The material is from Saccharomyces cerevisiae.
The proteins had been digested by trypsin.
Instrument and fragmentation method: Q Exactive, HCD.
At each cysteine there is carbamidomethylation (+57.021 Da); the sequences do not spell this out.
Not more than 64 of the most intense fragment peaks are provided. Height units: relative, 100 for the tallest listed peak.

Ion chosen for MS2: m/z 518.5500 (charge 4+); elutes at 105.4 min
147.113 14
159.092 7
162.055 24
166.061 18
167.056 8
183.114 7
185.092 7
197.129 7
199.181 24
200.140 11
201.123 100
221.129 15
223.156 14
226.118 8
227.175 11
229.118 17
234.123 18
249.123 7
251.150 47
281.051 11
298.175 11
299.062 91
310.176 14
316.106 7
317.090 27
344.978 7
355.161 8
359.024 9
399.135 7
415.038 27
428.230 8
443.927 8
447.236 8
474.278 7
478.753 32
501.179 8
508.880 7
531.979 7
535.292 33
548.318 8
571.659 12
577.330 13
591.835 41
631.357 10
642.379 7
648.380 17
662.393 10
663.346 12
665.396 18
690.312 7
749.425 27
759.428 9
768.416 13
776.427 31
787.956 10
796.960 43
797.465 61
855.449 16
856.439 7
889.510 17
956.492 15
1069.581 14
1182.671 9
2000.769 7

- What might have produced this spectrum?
  * DLIHPSILLLTSHLAHYK, 0.99

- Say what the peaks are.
  m/z 147.113: y1
m/z 310.176: y2
m/z 447.236: y3
m/z 631.357: y5
m/z 768.416: y6
m/z 855.449: y7
m/z 428.230: y7²⁺
m/z 956.492: y8
m/z 478.753: y8²⁺
m/z 1069.581: y9
m/z 535.292: y9²⁺
m/z 1182.671: y10
m/z 591.835: y10²⁺
m/z 648.380: y11²⁺
m/z 796.960: y14²⁺
m/z 577.330: y15³⁺
m/z 229.118: b2
m/z 663.346: b6
m/z 776.427: b7
m/z 889.510: b8
m/z 787.956: y14-H2O²⁺
m/z 201.123: a2
m/z 185.092: int. PS
m/z 199.181: int. LI-CO
m/z 223.156: int. IH-CO
m/z 227.175: int. LI
m/z 251.150: int. IH
m/z 298.175: int. PSI
m/z 797.465: y14²⁺ iso1